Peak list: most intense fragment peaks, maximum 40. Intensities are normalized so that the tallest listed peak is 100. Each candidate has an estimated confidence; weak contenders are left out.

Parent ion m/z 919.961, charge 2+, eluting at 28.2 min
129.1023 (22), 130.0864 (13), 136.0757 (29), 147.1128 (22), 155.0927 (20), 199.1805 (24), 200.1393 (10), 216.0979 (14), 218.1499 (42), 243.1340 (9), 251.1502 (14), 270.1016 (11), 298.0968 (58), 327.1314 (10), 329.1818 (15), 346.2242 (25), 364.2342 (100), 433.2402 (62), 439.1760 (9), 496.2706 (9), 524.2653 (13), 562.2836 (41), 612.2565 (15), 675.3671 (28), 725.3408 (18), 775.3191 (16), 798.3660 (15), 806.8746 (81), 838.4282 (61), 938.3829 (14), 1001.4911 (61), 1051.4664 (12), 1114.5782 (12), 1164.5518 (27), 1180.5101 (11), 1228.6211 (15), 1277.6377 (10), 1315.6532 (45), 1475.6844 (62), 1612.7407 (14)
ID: LIHC(+57.02)SNLYYIESQAK
Estimated confidence: confident, 99%
Other possibilities: n/a
PTMs: carbamidomethylation on C4
Monoisotopic mass: 1837.9033 Da
Explained intensity: 91%
Backbone bonds with an ion: 12 of 14
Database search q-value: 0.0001
Protein match: Acetylornithine aminotransferase (argD, A3DGK8)
Location: 72-86
Order not shown by the fragments: S12-Q13
Peak labels: b3 at 364.2342; y13^2+ at 806.8746; y4 at 433.2402; y12 at 1475.6844; b8 at 1001.4911; b7 at 838.4282; internal HC(+57.02) at 298.0968; y11 at 1315.6532; y2 at 218.1499; y5 at 562.2836; imm Y at 136.0757; y6 at 675.3671; b9 at 1164.5518; b3-H2O at 346.2242; a2 at 199.1805; y1 at 147.1128; y1-H2O at 129.1023; b6 at 725.3408; y3-NH3 at 329.1818; y13-NH3^2+ at 798.3660; y10 at 1228.6211; y13 at 1612.7407; internal SQ at 216.0979; internal IH at 251.1502; b4 at 524.2653; y1-NH3 at 130.0864; y9 at 1114.5782; internal HC(+57.02)-CO at 270.1016; internal YY at 327.1314; y2-H2O at 200.1393; b10 at 1277.6377; a4 at 496.2706; internal IE at 243.1340

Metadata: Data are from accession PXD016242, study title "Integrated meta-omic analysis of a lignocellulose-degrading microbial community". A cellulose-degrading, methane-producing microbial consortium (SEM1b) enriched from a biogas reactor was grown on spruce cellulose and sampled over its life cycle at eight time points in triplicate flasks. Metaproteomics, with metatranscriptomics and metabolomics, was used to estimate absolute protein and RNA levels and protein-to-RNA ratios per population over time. The sample: organism: SEM1b microbial consortium (Ruminiclostridium thermocellum, Coprothermobacter proteolyticus, Methanothermobacter thermautotrophicus and others); material: cells from culture; medium: spruce cellulose medium; time: 23 h. The sample was digested using trypsin. Instrument: Q Exactive, HCD.